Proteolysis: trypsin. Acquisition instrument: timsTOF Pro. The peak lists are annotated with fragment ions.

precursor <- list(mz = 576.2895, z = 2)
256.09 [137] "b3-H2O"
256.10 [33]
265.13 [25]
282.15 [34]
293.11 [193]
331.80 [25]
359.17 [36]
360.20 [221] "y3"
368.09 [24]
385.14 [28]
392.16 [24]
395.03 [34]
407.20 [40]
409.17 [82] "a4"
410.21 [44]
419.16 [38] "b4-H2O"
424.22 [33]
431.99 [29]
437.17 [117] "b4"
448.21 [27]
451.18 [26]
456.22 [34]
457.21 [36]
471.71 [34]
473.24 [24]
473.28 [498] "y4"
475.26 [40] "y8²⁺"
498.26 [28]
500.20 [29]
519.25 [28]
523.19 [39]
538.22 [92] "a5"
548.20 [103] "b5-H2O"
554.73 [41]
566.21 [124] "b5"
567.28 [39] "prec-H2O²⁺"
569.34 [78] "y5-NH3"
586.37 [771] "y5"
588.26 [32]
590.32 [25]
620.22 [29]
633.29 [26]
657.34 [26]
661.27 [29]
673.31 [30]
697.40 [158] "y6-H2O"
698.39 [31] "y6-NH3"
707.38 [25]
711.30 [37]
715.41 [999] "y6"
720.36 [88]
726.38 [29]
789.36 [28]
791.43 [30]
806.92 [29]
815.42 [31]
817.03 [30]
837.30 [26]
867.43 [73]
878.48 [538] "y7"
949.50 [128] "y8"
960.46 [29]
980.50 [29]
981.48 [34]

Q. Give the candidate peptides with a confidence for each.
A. DSAYEILQGR
Est. probability: 0.99

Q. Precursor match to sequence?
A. Compared with the calculated m/z (576.2882), the error amounts to +2.3 ppm.

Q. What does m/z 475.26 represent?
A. The ion observed at m/z 475.26 is y8²⁺. It represents the last 8 residues (AYEILQGR), charge 2+.

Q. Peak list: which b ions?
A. b4 and b5.

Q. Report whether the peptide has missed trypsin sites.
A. Count: 0.